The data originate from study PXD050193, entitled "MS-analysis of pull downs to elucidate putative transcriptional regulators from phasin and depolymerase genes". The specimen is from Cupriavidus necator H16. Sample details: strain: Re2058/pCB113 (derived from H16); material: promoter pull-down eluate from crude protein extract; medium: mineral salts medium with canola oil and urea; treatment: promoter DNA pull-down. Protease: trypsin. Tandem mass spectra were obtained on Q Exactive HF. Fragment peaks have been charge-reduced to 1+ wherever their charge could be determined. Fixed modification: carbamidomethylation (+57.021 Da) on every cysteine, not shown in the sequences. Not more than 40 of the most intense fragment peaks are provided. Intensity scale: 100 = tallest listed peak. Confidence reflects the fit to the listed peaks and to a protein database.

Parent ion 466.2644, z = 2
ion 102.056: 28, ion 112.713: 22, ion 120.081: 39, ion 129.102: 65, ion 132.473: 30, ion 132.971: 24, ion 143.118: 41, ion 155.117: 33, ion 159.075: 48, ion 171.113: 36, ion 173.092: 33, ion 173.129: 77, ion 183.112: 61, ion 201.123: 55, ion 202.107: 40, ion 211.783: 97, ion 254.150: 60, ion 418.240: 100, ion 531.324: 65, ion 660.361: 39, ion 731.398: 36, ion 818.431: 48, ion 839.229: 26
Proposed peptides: {"LSAELGVSR": "very strong"}
Modifications: none; Error: +0.9 ppm; Explained intensity: 63%; Bond coverage: 5 of 8; Protein: Transcriptional regulator (H16_B1876, Q0K016); Protein's organism: Cupriavidus necator; Order not fixed by the main ion series: G6-R9
Fragment matches: 418.24 [y4], 531.32 [y5], 660.36 [y6], 731.40 [y7], 818.43 [y8], 201.12 [b2], 183.11 [b2-H2O], 254.15 [b3-H2O], 173.13 [a2], 143.12 [int(LG-CO)], 159.08 [int(SA)], 171.11 [int(LG)], 102.06 [immonium E]